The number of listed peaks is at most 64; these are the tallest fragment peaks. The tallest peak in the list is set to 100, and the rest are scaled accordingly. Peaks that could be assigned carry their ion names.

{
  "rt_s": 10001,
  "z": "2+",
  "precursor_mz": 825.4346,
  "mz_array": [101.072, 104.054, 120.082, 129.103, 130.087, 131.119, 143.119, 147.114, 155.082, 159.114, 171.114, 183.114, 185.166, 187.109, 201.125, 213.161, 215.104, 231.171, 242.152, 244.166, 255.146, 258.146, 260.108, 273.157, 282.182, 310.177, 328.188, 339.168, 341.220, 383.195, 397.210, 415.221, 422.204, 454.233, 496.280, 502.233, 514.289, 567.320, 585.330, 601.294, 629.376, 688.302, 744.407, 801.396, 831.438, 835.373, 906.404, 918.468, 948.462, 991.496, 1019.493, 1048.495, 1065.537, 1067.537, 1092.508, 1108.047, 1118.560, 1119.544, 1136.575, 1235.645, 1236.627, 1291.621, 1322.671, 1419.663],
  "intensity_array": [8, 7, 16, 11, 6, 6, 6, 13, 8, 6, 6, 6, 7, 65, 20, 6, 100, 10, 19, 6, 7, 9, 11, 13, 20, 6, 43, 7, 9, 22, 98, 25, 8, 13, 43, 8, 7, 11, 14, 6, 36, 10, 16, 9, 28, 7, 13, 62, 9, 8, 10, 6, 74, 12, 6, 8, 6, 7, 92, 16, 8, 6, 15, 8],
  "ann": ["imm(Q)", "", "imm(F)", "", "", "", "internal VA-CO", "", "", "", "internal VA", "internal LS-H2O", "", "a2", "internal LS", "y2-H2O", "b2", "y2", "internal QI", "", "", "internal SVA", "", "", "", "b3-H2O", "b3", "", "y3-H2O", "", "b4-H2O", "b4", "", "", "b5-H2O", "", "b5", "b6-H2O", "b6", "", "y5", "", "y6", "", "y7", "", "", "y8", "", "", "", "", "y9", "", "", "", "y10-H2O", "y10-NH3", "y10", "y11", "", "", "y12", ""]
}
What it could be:
- DVLSVAFSSDNRQIV (99%)
Mods: none; Molecular formula: C71H116N20O25; Precursor mass error: +7.6 ppm; Protein: Small ribosomal subunit protein RACK1 (RACK1, P63244); Organism: Homo sapiens; Precursor neutral mass: 1648.855 Da

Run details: This sample is of Homo sapiens origin. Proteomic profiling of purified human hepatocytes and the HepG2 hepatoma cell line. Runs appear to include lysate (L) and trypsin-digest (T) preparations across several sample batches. Ion dissociation was performed by HCD.